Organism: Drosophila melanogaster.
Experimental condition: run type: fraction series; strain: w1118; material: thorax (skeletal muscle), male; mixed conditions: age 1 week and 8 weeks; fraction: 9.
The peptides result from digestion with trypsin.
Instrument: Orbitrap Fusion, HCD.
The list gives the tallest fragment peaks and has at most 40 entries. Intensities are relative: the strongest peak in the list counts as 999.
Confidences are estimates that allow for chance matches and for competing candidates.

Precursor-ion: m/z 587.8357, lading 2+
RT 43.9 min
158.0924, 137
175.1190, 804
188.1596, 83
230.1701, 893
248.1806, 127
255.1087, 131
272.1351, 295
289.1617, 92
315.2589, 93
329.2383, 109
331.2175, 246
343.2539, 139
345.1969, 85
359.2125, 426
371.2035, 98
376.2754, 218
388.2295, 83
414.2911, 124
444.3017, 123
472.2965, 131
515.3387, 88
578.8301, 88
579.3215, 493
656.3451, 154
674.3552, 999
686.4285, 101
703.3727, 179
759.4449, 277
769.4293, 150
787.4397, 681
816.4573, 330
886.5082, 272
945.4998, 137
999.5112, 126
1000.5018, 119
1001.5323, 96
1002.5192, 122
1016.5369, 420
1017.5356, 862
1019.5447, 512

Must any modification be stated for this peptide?
Yes. To report: a TMT 6/10/11-plex tag on the N-terminus.

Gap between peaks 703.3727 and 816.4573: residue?
A residue mass of 113.0841, that of leucine or isoleucine (L/I), matches the observed gap of 113.0846.

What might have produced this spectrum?
(tmt)-EIDSIVNR
Match confidence: 0.99
Runners-up: none close

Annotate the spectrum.
158.0924 -> y1-NH3 | 175.1190 -> y1 | 230.1701 -> intact tag | 272.1351 -> y2-NH3 | 289.1617 -> y2 | 331.2175 -> a1 | 359.2125 -> b1 | 371.2035 -> y3-NH3 | 388.2295 -> y3 | 444.3017 -> a2 | 472.2965 -> b2 | 578.8301 -> parent-H2O^2 | 579.3215 -> parent-NH3^2 | 656.3451 -> b4-H2O | 674.3552 -> b4 | 703.3727 -> y6 | 759.4449 -> a5 | 769.4293 -> b5-H2O | 787.4397 -> b5 | 816.4573 -> y7 | 886.5082 -> b6